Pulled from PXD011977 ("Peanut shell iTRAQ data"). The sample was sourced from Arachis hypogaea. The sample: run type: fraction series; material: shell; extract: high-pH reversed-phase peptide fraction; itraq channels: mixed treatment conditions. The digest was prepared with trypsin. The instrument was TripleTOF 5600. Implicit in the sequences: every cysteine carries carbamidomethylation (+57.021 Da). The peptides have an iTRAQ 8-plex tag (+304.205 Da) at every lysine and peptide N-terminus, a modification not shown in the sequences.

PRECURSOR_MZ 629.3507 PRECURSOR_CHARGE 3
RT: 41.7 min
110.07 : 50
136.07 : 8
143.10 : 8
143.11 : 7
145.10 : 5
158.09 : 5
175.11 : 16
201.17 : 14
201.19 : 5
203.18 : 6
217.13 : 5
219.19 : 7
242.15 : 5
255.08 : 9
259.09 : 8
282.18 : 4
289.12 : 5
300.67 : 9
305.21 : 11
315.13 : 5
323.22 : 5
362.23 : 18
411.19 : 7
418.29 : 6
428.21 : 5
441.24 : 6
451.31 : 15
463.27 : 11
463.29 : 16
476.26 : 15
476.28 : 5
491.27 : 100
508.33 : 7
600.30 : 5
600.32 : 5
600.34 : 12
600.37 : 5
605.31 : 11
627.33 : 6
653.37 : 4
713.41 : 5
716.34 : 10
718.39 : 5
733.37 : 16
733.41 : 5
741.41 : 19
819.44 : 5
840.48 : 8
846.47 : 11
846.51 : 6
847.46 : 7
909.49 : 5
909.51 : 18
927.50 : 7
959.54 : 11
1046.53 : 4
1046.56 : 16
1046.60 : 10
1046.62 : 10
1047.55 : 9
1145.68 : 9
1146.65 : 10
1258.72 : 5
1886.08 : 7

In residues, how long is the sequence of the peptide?
A total of 14 residues.

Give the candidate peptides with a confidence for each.
GEHLVSLIQEGLMR 0.99

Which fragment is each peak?
158.09 = y1-NH3 | 175.11 = y1 | 242.15 = internal IQ | 315.13 = internal QEG | 362.23 = b1 | 428.21 = internal IQEG | 463.29 = a2 | 476.26 = y4 | 491.27 = b2 | 600.34 = a3 | 605.31 = y5 | 716.34 = y6-NH3 | 733.37 = y6 | 741.41 = b4 | 840.48 = b5 | 847.46 = b13-H2O^2+ | 909.51 = b6-H2O | 927.50 = b6 | 959.54 = y8 | 1046.56 = y9 | 1258.72 = y11

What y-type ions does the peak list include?
y1, y4, y5, y6, y8, y9 and y11.

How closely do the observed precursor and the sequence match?
m/z calculated: 629.3539. Resulting error: -5.1 ppm.

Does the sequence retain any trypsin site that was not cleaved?
No site was missed.

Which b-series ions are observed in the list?
b1, b2, b4, b5 and b6.